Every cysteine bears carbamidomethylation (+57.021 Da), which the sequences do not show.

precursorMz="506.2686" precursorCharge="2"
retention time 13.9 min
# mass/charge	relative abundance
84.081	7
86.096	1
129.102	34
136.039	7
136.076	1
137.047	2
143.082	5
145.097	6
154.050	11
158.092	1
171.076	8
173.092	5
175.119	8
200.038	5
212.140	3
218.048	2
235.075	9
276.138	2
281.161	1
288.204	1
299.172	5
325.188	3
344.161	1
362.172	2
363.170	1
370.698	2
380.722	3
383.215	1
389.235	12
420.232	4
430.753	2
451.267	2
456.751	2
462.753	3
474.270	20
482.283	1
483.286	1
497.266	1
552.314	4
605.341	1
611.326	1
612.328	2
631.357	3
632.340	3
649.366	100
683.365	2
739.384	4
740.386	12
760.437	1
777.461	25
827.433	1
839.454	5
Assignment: SM[+15.9949]KPTYIR (near certain)
Chemical formula: C44H74N12O13S
Matched intensity: 66%
Cleavages seen: 7 of 7
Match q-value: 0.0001
Protein: Integrase zinc-binding domain-containing protein (KIW84_044602, A0A9D5AVK7)
Residues: 370-377
Protein's organism: Pisum sativum
Measured neutral mass: 1010.523 Da
Residues the ladder does not order: none
Marked peaks:
- immonium K-NH3, 84.081
- immonium L/I, 86.096
- immonium Y, 136.076
- y1-NH3, 158.092
- b2-CH4SO, 171.076
- y1, 175.119
- b2, 235.075
- int M[+15.9949]K, 276.138
- y2, 288.204
- b3-CH4SO, 299.172
- y5++, 325.188
- int PTY-H2O, 344.161
- int PTY, 362.172
- b3, 363.170
- y6-NH3++, 380.722
- y6++, 389.235
- y7-CH4SO++, 430.753
- y3, 451.267
- y7++, 462.753
- precursor-CH4SO++, 474.270
- precursor-H2O++, 497.266
- y4, 552.314
- y5-H2O, 631.357
- y5-NH3, 632.340
- y5, 649.366
- y6-NH3, 760.437
- y6, 777.461

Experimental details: The sample comes from Lathyrus oleraceus. Sample conditions: material: chloroplast membrane fraction; extract: sucrose gradient membrane fraction, in-gel tryptic digest. The enzyme used for digestion was trypsin. The peptides were measured on Orbitrap Eclipse.